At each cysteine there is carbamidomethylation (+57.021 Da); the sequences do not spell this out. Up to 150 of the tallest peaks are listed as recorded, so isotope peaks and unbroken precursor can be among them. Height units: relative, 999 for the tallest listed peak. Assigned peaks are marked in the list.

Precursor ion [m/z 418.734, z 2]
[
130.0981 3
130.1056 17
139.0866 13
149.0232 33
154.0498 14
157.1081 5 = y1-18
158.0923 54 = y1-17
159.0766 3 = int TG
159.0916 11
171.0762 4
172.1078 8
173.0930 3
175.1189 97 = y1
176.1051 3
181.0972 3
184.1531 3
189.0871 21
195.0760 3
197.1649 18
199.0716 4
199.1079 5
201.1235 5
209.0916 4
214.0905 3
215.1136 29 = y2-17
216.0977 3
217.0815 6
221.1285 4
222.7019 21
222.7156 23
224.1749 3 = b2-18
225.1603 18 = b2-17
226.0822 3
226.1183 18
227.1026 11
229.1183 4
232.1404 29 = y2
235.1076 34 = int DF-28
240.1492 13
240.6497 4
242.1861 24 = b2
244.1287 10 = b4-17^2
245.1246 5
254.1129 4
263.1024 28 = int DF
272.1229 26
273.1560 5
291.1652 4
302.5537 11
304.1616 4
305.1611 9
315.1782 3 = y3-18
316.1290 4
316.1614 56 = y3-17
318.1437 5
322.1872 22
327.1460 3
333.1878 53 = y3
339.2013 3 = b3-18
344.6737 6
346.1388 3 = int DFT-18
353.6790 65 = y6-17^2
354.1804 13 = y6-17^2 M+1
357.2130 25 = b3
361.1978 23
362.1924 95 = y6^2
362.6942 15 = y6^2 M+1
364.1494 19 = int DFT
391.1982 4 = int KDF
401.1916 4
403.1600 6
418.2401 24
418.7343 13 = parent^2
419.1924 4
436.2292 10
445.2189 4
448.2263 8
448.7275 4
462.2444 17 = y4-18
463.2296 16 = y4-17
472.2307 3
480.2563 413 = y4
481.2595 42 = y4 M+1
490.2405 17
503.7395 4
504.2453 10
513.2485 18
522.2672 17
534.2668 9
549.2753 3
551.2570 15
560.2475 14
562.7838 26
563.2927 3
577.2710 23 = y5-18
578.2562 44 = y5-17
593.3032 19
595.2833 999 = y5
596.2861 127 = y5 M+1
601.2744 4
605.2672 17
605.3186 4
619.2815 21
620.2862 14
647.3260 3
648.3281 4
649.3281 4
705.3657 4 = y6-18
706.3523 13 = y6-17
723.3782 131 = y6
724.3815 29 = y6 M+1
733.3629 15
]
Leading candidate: LKDFTGR (0.99)
Elemental formula: C37H61N11O11
Monoisotopic mass: 835.4552 Da
Bonds covered: 6 of 6
From protein: phosphoglucomutase (alpha-D-glucose-1,6-bisphosphate-dependent) (KK1_007636, A0A151U6T2)
Location: 622-628
Organism: Cajanus cajan
Precursor neutral mass: 835.453 Da

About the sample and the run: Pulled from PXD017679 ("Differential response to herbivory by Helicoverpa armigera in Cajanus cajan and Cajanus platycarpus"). The material is from Cajanus cajan. The sample: material: leaf. Proteolysis: trypsin. Tandem mass spectra were obtained on Q Exactive HF.